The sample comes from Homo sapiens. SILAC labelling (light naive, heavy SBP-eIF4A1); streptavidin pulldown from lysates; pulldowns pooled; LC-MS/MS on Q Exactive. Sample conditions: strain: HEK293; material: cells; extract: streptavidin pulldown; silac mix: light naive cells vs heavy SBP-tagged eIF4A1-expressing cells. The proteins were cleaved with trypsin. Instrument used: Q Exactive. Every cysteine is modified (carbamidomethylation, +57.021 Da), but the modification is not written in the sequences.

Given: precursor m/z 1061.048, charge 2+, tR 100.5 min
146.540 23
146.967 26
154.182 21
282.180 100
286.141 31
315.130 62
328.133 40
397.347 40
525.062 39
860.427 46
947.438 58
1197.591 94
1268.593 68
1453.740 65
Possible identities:
#1 GAVDALAAALAHISGASSFEPR(+10)	low
Observed mass: 2120.081 Da
Fragment ions: 282.180 is y_2, 1197.591 is y_11, 947.438 is y_9, 860.427 is y_8, 286.141 is internal AVD